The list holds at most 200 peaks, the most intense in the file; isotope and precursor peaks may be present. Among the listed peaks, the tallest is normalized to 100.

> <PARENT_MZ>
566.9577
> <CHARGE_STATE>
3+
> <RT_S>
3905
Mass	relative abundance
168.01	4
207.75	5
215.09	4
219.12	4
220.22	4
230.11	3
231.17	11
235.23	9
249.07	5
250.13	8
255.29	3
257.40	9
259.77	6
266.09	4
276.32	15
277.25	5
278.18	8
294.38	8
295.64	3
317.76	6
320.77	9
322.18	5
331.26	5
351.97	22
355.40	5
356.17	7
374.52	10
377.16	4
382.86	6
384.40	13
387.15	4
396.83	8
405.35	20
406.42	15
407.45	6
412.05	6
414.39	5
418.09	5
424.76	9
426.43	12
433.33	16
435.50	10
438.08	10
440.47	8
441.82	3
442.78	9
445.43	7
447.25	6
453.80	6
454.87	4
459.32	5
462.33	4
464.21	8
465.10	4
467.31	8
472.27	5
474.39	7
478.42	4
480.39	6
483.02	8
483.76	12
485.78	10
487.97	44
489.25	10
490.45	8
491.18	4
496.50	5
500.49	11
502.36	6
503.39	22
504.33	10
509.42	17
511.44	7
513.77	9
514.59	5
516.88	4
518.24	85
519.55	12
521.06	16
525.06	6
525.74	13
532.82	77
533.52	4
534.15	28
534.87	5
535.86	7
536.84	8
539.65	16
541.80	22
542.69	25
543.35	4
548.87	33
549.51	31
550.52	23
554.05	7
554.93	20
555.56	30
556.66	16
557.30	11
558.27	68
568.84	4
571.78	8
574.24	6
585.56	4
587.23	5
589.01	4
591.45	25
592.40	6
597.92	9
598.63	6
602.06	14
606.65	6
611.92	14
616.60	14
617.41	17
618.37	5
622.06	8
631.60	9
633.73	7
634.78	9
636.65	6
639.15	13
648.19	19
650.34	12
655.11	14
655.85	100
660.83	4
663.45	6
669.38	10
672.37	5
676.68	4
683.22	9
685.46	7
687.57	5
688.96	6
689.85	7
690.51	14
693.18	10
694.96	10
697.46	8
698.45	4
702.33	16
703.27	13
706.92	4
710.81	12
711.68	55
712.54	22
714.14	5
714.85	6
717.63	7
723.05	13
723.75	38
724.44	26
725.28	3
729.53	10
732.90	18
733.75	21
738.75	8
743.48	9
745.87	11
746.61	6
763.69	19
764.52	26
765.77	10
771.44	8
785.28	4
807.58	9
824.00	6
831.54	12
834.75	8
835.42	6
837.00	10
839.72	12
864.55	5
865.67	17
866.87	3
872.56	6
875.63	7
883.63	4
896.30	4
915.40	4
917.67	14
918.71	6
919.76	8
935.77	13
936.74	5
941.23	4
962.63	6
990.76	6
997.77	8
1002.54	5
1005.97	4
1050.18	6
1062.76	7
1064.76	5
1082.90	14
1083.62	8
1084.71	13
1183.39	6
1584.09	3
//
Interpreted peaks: y11(2+) (655.85), y4 (518.24), b10-H2O(2+) (532.82), b5 (487.97), y6 (764.52), b11(2+) (591.45), y9(2+) (542.69), b10(2+) (541.80), y3 (405.35), b12(2+) (648.19), y13(2+) (732.90), y7 (865.67), y5 (617.41), y7(2+) (433.33), y2 (276.32), b2 (235.23), y9 (1083.62), y5+i (618.37), y7+i (866.87)
Proposed peptide: SFGPVQSMTFVLETR
Chance of being right: 99%
Molecular formula: C76H119N19O23S | Bond coverage: 10 of 14 | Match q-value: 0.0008 | Organism: Homo sapiens | Neutral mass: 1697.851 Da

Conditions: The biological source of the sample is Homo sapiens. Digestion protease: trypsin. MS/MS on LTQ Orbitrap Velos, fragmentation by CID. MS2 resolution: low (0.5 m/z tolerance).